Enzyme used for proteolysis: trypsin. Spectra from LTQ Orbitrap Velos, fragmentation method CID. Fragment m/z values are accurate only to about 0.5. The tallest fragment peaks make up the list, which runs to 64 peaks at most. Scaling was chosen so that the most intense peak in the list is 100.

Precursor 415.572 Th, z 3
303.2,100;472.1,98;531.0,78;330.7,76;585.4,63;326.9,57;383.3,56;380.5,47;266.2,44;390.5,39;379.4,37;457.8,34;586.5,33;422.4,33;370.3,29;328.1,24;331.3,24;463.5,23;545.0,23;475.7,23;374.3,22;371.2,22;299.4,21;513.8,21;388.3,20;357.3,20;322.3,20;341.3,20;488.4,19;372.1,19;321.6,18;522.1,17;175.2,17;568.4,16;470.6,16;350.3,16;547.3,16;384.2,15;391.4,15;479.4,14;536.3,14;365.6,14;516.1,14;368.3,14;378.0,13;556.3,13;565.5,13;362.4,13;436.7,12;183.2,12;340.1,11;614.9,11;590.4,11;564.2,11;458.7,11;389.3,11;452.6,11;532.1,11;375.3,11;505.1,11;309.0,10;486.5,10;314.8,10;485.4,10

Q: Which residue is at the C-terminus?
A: Arginine [R].

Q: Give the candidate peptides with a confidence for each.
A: RLLSDETVRR
Certainty: strong

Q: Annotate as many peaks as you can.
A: 330.7 = y5++, 585.4 = b5, 383.3 = b3, 266.2 = y4++, 457.8 = b8++, 331.3 = y2, 545.0 = y9++, 388.3 = y6++, 488.4 = y8++, 175.2 = y1, 384.2 = b3 M+1

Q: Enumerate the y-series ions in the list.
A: y1, y2, y4, y5, y6, y8 and y9.